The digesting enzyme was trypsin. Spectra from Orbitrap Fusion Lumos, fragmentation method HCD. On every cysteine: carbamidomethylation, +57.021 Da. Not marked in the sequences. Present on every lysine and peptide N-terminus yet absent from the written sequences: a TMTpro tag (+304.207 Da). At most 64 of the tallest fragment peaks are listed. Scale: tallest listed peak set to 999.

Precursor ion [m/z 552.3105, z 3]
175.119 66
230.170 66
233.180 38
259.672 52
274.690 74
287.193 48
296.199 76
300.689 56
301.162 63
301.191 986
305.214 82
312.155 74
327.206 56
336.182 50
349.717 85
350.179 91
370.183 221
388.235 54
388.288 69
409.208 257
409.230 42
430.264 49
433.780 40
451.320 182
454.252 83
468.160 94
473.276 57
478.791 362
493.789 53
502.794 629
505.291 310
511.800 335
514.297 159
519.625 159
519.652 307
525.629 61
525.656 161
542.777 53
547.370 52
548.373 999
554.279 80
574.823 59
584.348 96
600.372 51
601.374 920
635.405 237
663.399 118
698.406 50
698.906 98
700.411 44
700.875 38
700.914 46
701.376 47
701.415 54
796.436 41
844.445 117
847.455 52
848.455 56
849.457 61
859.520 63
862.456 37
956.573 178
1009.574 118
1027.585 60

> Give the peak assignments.
451.320 is y(1) +K | 548.373 is y(2) +P | 274.690 is y(2)^2 | 663.399 is y(3) +D | 859.520 is y(5) +PV | 430.264 is y(5)^2 | 956.573 is y(6) +P | 478.791 is y(6)^2 | 259.672 is b(2)^2 +RG | 350.179 is b(3)^2 +T(+79.97) | 554.279 is b(7)^2 | 601.374 is b(3)-H3PO4 | 301.191 is b(3)-H3PO4^2 | 349.717 is b(4)-H3PO4^2 | 1009.574 is b(7)-H3PO4 | 505.291 is b(7)-H3PO4^2 | 519.652 is prec-H3PO4^3 | 312.155 is internal PVD | 409.208 is internal PPVD | 305.214 is cleaved tag

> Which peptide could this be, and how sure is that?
{"RGT(+79.97)PPVDPK": "99%"}

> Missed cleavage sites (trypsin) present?
n = 1; after R1.

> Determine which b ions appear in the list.
b2, b3 and b7.